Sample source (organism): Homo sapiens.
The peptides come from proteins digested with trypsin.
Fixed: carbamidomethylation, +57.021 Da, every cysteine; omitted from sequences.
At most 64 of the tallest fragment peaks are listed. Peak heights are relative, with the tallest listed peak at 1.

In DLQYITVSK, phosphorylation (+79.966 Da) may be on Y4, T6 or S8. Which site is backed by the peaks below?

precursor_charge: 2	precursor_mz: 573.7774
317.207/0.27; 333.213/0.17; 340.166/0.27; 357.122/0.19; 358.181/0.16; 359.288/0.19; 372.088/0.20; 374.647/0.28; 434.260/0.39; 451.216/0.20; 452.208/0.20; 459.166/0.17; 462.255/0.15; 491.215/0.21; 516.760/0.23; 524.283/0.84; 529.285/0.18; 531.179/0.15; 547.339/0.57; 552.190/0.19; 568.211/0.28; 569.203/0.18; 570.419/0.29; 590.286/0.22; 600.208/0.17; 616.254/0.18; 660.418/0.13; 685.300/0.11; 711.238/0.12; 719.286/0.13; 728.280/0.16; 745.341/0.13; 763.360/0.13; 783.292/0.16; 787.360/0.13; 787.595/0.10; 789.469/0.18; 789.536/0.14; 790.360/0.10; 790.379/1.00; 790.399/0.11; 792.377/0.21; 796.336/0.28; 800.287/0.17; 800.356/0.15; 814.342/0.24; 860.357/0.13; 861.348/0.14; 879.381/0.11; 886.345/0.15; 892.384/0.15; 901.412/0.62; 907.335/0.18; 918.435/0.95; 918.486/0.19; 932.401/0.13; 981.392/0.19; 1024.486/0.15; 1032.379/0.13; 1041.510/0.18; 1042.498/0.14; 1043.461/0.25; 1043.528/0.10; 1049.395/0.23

The answer is Y4, corresponding to DLQY(ph)ITVSK. Compatible with y4 at 434.260, y5 at 547.339 and b4 at 600.208: Y4. Not compatible: T6. The assignment to Y4 agrees with y4 at 434.260, y5 at 547.339 and b6 at 814.342, while the assignment to S8 does not.

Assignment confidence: very high
Ions assigned: 333.213 is y3; 434.260 is y4; 547.339 is y5; 790.379 is y6; 918.435 is y7; 600.208 is b4; 814.342 is b6; 901.412 is y7-17; 451.216 is y7-17(2+); 796.336 is b6-18